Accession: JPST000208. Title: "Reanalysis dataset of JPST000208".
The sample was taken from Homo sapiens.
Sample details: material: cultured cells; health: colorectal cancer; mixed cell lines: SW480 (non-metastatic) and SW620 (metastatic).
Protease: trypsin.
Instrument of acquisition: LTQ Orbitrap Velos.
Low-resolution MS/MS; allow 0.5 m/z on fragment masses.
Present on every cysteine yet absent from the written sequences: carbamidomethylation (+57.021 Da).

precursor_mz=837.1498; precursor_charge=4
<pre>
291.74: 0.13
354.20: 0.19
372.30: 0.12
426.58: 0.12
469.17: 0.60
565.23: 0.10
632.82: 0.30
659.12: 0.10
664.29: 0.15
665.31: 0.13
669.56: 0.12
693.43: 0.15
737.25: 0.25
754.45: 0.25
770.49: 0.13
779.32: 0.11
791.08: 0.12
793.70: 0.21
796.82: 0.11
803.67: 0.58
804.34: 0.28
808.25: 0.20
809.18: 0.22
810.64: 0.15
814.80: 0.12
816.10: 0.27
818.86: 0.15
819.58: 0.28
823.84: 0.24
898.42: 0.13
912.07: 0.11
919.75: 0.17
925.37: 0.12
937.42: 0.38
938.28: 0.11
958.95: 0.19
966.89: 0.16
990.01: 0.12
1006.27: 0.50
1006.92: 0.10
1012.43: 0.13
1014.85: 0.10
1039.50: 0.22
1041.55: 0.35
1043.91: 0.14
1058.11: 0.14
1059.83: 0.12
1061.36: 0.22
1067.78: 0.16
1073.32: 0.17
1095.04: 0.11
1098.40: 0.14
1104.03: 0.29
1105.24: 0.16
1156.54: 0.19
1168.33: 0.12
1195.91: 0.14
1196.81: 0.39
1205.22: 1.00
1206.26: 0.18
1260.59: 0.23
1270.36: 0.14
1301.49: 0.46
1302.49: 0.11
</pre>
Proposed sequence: KADGVHTVEPTEAGDYKLCFDNSFSTISEK - 90%
Mods: only the fixed ones; Calculated monoisotopic mass: 3344.5507 Da; Backbone bonds with an ion: 11 of 29; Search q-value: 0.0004; Protein: Transmembrane emp24 domain-containing protein 1 (TMED1, Q13445); Measured neutral mass: 3344.570 Da; Residues the ladder does not order: A2-G4, V5-V8, T11-E12, G14-D15, Y16-D21, S23-F24, S25-K30
Interpreted peaks:
y6: 664.29
y8: 898.42
y9: 1012.43
y17(2+): 1006.27
y18(2+): 1041.55
y20(2+): 1156.54
y21(2+): 1205.22
y21(3+): 803.67
y29(3+): 1073.32
b4: 372.30
b8: 808.25
b9: 937.42
b9(2+): 469.17
b12(2+): 632.82
b15(2+): 754.45
b4-H2O: 354.20
b9 isotope: 938.28